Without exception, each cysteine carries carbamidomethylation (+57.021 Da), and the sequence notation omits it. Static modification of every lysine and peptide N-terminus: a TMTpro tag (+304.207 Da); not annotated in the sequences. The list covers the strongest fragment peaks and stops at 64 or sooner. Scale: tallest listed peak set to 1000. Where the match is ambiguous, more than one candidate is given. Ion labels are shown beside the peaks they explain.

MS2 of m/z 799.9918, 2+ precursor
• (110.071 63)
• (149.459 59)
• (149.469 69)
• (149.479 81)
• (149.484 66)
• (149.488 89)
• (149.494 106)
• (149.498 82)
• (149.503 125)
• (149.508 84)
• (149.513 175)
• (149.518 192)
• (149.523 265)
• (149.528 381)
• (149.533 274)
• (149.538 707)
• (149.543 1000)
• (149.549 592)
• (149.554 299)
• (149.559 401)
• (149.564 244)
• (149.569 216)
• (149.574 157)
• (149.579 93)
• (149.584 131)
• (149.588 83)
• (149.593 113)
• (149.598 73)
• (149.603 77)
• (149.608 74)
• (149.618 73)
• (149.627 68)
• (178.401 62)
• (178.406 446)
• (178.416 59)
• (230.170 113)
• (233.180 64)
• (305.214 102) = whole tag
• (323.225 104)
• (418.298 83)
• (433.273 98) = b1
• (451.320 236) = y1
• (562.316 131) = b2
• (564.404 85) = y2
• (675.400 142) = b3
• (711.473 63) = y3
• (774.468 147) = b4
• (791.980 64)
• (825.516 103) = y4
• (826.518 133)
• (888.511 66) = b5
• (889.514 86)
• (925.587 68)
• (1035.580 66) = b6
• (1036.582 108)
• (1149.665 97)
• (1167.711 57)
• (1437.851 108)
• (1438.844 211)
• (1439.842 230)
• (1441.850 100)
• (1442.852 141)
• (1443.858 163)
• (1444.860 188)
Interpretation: QELVNFLK
Probability: 0.90
Modified residues: only the fixed ones | Chemical formula: C62[13C]14H125N13[15N]4O19 | Theoretical neutral mass: 1597.9689 Da | Precursor error: +0.1 ppm | Share of listed intensity explained: 12% | Bonds covered: 7 of 7 | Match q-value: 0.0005 | From protein: Serine/threonine-protein phosphatase 4 regulatory subunit 3A (PPP4R3A, Q6IN85) | Protein positions: 329-336 | Taxon: Homo sapiens | Precursor neutral mass: 1597.969 Da | Stretches of unproven order: none

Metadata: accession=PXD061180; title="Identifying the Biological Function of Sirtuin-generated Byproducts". Sample species: Homo sapiens. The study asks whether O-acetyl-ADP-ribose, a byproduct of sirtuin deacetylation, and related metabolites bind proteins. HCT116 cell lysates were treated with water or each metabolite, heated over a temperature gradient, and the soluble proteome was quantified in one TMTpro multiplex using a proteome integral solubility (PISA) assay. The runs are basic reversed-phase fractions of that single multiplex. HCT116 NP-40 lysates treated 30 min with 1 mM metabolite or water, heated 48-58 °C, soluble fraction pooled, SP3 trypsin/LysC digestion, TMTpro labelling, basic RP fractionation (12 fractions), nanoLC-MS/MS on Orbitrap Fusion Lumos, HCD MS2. Recorded for this sample: strain: HCT116; material: cell lysate; extract: soluble fraction after 48-58 °C heat gradient; multiplexed treatments: water control, O-acetyl-ADP-ribose, ADP-ribose, nicotinamide, NAD, AMP (1 mM each). Enzyme used for proteolysis: trypsin. Spectra were acquired by HCD fragmentation; the instrument was Orbitrap Fusion Lumos.